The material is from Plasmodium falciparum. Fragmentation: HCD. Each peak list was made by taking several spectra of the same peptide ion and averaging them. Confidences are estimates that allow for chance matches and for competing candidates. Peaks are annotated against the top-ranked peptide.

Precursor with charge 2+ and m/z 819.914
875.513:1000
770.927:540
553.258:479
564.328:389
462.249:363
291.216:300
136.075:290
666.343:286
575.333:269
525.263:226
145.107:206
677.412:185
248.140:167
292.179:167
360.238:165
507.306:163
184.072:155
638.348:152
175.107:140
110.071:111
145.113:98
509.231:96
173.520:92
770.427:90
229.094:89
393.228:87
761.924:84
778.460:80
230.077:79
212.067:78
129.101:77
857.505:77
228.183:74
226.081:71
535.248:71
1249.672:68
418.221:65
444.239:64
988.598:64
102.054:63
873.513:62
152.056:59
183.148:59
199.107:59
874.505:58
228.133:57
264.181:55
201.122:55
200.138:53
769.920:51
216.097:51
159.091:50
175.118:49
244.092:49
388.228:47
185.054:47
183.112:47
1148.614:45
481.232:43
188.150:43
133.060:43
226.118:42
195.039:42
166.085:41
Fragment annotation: 291.22 y1; 292.18 b1; 393.23 b2; 553.26 b3; 666.34 b4; 360.24 y2-98; 507.31 y3-98; 564.33 y4-98; 677.41 y5-98; 778.46 y6-98; 875.51 y7-98; 988.60 y8-98; 1249.67 y10-98; 535.25 b3-18; 264.18 a1; 525.26 a3; 638.35 a4; 770.93 p-98(2+); 199.11 int. PT; 145.11 intact tag
Leading candidate: (+144.10)-FTC(+57.02)IPTLGFS(+79.97)K(+144.10) (confidence 99%)
PTMs: an iTRAQ 4-plex tag on the N-terminus, carbamidomethylation on C3, phosphorylation on S10 and an iTRAQ 4-plex tag on K11 | Calculated monoisotopic mass: 1637.8132 Da | Share of listed intensity explained: 54% | Backbone bonds with an ion: 5 of 10 | Order taken from the database: P5-S10